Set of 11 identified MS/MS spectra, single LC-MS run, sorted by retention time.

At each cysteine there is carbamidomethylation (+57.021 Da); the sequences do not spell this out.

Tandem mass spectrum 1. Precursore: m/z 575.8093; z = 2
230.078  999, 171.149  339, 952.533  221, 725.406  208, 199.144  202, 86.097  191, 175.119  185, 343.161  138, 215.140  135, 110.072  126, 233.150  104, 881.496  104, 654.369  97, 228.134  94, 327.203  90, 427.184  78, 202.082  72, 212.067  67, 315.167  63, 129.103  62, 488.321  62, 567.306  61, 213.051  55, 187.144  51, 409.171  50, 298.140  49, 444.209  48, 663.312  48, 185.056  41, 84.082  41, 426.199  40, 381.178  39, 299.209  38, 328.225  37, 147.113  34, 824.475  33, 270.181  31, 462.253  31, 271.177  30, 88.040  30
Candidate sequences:
- RYEVDTVLR (0.90)
Mods: none; Intensity explained: 14%; Observed mass: 1149.604 Da; Order not fixed by the main ion series: R1-D5, T6-L8
Fragment annotation: imm(L/I) at 86.097, imm(D) at 88.040, y1 at 175.119, y2-17 at 271.177, y4 at 488.321, p-17(2+) at 567.306, b5 at 663.312

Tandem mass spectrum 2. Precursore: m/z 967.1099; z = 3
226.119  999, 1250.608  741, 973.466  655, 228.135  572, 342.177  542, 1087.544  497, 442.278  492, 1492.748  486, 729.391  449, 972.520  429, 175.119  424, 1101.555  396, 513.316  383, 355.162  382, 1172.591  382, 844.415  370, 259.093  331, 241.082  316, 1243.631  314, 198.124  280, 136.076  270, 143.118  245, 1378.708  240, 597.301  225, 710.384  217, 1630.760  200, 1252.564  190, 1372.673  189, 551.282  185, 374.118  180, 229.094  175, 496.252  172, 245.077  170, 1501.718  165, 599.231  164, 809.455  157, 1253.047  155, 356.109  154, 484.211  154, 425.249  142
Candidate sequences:
- GLPQEEDEELEEEEAAKEDSEAPGIR (0.99)
Mods: none; Intensity explained: 52%; Observed mass: 2898.308 Da; Order not fixed by the main ion series: G1-E11, S20-E21, P23-I25
Fragment annotation: a2 at 143.118, y1 at 175.119, int(APG) at 226.119, int(PQE) at 355.162, int(EED-18) at 356.109, int(EED) at 374.118, y4-17 at 425.249, y4 at 442.278, y5 at 513.316, y10(2+) at 551.282, int(PQEED) at 599.231, y7 at 729.391, y8 at 844.415, y9 at 973.466, y10 at 1101.555, y11 at 1172.591, y12 at 1243.631, y13 at 1372.673, y14 at 1501.718, y15 at 1630.760

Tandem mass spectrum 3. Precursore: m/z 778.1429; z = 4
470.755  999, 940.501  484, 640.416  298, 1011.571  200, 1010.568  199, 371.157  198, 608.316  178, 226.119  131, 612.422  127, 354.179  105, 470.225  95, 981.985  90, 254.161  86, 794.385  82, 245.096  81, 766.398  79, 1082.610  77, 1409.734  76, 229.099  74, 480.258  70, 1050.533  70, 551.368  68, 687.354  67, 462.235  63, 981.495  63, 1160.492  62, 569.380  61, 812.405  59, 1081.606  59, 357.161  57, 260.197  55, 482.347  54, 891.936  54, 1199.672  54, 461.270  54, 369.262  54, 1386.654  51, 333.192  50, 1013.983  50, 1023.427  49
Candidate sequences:
- MPQQSVLLLHACAHNPTGVDPRPEQWK (0.90)
Mods: only the fixed ones; Intensity explained: 64%; Observed mass: 3108.542 Da; Order not fixed by the main ion series: M1-P2, Q4-L9, A11-N15, P16-D20, P21-R22, P23-Q25, W26-K27
Fragment annotation: int(PQ) at 226.119, b2 at 229.099, int(PR) at 254.161, y2 at 333.192, int(PQQ) at 354.179, b3 at 357.161, y7-17(2+) at 462.235, int(PTGVD) at 470.225, y7(2+) at 470.755, int(PRPE) at 480.258, int(PRPEQ) at 608.316, y5 at 687.354, b7-18 at 766.398, y7 at 940.501, y17(2+) at 981.985, b9 at 1010.568, b9 M+1 at 1011.571, y12 at 1409.734

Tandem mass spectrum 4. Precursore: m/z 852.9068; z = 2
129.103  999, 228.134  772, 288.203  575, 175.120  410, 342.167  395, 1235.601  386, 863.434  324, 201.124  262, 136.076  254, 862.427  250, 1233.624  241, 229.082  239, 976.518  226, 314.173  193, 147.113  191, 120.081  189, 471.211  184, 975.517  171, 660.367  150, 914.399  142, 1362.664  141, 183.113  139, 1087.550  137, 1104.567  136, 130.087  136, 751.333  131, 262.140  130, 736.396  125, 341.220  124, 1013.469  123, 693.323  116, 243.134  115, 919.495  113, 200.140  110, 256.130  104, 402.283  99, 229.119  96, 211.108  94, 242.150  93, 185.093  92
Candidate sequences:
- KMEFGVVYSCLEDK (0.90)
Mods: only the fixed ones; Intensity explained: 26%; Observed mass: 1703.799 Da; Order not fixed by the main ion series: K1-V6, S9-E12
Fragment annotation: imm(F) at 120.081, y1-18 at 129.103, y1-17 at 130.087, imm(Y) at 136.076, y1 at 147.113, y2 at 262.140, y6 at 751.333, y7 at 914.399, y8 at 1013.469

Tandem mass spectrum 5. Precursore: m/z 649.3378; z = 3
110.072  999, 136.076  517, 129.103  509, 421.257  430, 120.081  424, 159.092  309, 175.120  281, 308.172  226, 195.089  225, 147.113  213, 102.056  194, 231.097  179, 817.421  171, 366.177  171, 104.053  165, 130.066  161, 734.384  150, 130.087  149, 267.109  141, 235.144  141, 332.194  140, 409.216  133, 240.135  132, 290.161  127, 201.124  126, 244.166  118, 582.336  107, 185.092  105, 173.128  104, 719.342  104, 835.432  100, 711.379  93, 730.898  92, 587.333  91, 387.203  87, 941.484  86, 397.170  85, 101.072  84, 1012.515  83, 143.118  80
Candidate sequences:
- HGLLPSETVAMVEHINAK (0.99)
Mods: none; Intensity explained: 64%; Observed mass: 1944.992 Da; Order not fixed by the main ion series: H1-G2, P5-E7, V9-A10, M11-V12, H14-I15, N16-A17
Fragment annotation: imm(E) at 102.056, imm(M) at 104.053, imm(H) at 110.072, y1-18 at 129.103, y1-17 at 130.087, y1 at 147.113, int(PS) at 185.092, b2 at 195.089, y2-17 at 201.124, int(ET) at 231.097, int(EH) at 267.109, b3-18 at 290.161, b3 at 308.172, y3 at 332.194, int(VEH) at 366.177, b8-18(2+) at 409.216, b4 at 421.257, y5 at 582.336, b6-18 at 587.333, y6 at 711.379, b7 at 734.384, b8-18 at 817.421, b8 at 835.432, y8 at 941.484

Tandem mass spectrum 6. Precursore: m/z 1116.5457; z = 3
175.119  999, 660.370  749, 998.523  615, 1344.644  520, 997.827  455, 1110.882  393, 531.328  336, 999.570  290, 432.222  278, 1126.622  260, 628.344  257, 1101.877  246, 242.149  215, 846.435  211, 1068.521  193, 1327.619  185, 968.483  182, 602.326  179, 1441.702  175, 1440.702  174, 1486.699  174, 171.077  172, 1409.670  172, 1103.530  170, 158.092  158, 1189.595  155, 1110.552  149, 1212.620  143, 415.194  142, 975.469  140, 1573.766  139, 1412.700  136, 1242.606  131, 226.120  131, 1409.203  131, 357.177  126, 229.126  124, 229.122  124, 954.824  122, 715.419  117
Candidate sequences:
- LQDETNLRLEAENNLATYRQEADEATLAR (0.90)
Mods: none; Intensity explained: 60%; Observed mass: 3346.615 Da; Order not fixed by the main ion series: L1-Q2, E4-R8, L9-E10, A11-E12, N13-R19, A22-D23, A25-A28
Fragment annotation: y1-17 at 158.092, y1 at 175.119, y2-17 at 229.126, b2 at 242.149, b3 at 357.177, y5 at 531.328, y6 at 660.370, y8 at 846.435, y17(2+) at 968.483, y9 at 975.469, y26(3+) at 997.827, y19(2+) at 1068.521, y10 at 1103.530, p-18(3+) at 1110.552, p-17(3+) at 1110.882, y21(2+) at 1189.595, b10 at 1212.620, y11-17 at 1242.606, b23(2+) at 1344.644, b12 at 1412.700, b26-17(2+) at 1486.699

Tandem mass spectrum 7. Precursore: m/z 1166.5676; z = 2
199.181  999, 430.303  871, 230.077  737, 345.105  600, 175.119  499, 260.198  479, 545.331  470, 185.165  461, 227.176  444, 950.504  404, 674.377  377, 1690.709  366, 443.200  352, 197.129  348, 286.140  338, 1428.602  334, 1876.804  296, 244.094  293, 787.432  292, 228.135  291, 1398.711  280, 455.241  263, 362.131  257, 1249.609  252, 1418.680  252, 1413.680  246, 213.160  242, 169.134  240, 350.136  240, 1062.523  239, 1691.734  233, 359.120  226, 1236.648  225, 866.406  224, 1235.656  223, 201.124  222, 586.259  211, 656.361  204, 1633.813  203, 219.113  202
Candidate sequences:
- IINDDQSFYADVYLEDGLIK with an M+1 precursor (0.90)
Mods: none; Intensity explained: 41%; Observed mass: 2331.121 Da (M+1 peak); Order not fixed by the main ion series: N3-F8, A10-L14, G17-L18, I19-K20
Fragment annotation: a2 at 199.181, b2 at 227.176, y2 at 260.198, int(ADV) at 286.140, int(NDD) at 345.105, int(YAD) at 350.136, int(DDQ) at 359.120, y4 at 430.303, y5 at 545.331, y6-18 at 656.361, y6 at 674.377, y11 at 1235.656, y12 at 1398.711

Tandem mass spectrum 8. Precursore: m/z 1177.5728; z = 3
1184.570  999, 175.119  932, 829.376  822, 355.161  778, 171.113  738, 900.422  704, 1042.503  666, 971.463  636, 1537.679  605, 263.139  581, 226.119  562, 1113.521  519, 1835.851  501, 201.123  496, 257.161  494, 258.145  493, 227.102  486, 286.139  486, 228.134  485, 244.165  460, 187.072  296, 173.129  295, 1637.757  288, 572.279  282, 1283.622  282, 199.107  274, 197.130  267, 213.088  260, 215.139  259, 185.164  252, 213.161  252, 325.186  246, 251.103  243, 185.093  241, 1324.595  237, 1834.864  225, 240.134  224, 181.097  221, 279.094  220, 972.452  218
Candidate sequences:
- DYLGDFIEHYAQLGPSSPEQVAAAAAGAEEGGGPR (0.90)
Mods: none; Intensity explained: 46%; Observed mass: 3529.697 Da; Order not fixed by the main ion series: D1-Y2, L3-A11, Q12-S17, P18-Q20, G27-E29, E30-P34
Fragment annotation: y1 at 175.119, a2 at 251.103, b2 at 279.094, int(LGD) at 286.139, int(PEQ) at 355.161, y6 at 572.279, y9 at 829.376, y10 at 900.422, y11 at 971.463, y12 at 1042.503, y13 at 1113.521, y14 at 1184.570, y15 at 1283.622, b11 at 1324.595, y18 at 1637.757

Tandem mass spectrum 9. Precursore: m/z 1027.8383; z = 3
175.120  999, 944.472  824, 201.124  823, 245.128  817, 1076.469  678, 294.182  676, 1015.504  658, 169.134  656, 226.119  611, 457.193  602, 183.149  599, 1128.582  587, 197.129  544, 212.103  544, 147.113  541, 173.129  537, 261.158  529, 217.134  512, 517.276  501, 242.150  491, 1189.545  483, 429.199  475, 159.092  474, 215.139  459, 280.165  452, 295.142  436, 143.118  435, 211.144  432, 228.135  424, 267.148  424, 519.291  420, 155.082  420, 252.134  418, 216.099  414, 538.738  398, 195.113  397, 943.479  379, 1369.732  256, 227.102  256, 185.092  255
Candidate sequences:
- RSPEYNAEELVNYFLQLATAQGQHFR (0.90)
Mods: none; Intensity explained: 23%; Observed mass: 3080.493 Da; Order not fixed by the main ion series: R1-E9, V11-F14, L15-Q16, T19-F25
Fragment annotation: y1 at 175.120, b9(2+) at 538.738, y8 at 944.472, y9 at 1015.504, b9 at 1076.469, y10 at 1128.582, b10 at 1189.545, y12 at 1369.732

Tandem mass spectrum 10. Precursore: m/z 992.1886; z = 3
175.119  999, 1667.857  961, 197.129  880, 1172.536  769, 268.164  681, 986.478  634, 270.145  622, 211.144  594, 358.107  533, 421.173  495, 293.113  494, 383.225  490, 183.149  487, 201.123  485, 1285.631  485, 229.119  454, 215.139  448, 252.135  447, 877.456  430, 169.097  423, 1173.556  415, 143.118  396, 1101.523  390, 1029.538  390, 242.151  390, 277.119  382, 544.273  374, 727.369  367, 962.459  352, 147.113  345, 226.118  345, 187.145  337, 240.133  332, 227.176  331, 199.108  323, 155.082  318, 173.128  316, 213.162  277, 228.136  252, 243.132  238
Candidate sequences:
- LTAFELVYEQIPATLIADSTAAAAMAHR (0.90)
Mods: none; Intensity explained: 48%; Observed mass: 2973.544 Da; Order not fixed by the main ion series: L1-T2, A3-I11, P12-L15, S19-A21, A22-H27
Fragment annotation: y1 at 175.119, a2 at 187.145, b2-18 at 197.129, b2 at 215.139, int(PAT-18) at 252.135, b3-18 at 268.164, int(PAT) at 270.145, int(YEQ) at 421.173, b5-18 at 544.273, y7 at 727.369, y10 at 986.478, y11 at 1101.523, y12 at 1172.536, y13 at 1285.631, y17 at 1667.857

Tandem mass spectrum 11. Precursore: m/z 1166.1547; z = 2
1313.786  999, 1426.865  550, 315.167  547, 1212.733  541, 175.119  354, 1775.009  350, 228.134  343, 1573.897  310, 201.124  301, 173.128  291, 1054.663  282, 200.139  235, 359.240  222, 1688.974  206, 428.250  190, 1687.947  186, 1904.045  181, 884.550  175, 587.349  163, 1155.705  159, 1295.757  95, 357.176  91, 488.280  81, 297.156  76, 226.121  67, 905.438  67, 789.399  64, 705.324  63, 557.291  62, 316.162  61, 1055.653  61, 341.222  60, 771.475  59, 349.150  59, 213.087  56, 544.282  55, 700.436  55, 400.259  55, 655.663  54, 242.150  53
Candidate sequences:
- SLNIESNFITGTGILALVEALR (0.99)
Mods: none; Intensity explained: 84%; Observed mass: 2330.295 Da; Order not fixed by the main ion series: S1-L2, S6-F8, G13-I14, A20-L21
Fragment annotation: a2 at 173.128, y1 at 175.119, int(LN-28) at 200.139, b2 at 201.124, int(LN) at 228.134, b3-18 at 297.156, b3 at 315.167, int(SNF) at 349.150, int(NIE) at 357.176, y3 at 359.240, a4 at 400.259, b4 at 428.250, y4 at 488.280, b5 at 557.291, y5 at 587.349, y6 at 700.436, y7 at 771.475, y8 at 884.550, b8 at 905.438, y10 at 1054.663, y11 at 1155.705, y12 at 1212.733, y13-18 at 1295.757, y13 at 1313.786, y14 at 1426.865, y17 at 1775.009, y18 at 1904.045

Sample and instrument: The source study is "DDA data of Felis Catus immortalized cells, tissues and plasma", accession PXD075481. Derived from Felis catus. Sample details: material: brain tissue; health: healthy. Proteins were cut into peptides with trypsin. How were the spectra acquired? On Q Exactive HF, using HCD.